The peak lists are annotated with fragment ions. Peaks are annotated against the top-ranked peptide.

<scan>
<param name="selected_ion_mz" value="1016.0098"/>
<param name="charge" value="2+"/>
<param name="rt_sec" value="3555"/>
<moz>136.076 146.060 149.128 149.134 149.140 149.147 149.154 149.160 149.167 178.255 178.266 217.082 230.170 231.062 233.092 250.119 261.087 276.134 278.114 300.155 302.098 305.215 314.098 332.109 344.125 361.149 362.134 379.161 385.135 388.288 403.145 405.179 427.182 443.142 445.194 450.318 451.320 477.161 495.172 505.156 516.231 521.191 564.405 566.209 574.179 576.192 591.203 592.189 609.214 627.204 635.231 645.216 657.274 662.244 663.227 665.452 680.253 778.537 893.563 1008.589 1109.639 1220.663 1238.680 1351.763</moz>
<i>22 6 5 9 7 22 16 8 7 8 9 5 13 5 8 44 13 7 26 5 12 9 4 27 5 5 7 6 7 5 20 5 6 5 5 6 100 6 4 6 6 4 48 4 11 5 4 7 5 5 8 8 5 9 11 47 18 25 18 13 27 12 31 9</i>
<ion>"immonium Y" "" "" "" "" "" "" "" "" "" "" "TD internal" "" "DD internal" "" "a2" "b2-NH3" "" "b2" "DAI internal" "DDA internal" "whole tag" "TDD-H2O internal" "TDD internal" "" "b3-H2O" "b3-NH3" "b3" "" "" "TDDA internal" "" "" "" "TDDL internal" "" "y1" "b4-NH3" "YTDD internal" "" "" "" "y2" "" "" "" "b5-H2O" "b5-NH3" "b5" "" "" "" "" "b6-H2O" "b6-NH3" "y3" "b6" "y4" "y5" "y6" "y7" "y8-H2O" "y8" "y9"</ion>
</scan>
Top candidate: NYTDDAIETDDLTIK[TMTpro]
Confidence in the match: near certain
Formula: C81[13C]7H140N18[15N]2O34
Bonds covered: 12 of 14
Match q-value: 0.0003
Protein: Proteasome subunit alpha type-7 (Psma7, Q9Z2U0)
Organism: Mus musculus
Measured neutral mass: 2030.005 Da
Residues whose order the peaks leave open: N1-Y2

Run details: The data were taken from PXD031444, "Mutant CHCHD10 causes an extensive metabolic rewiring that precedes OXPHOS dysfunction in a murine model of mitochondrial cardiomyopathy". Source species: Mus musculus. Sample conditions: material: heart. Digestion was done with trypsin. Acquisition details: instrument Orbitrap Fusion Lumos, fragmentation HCD.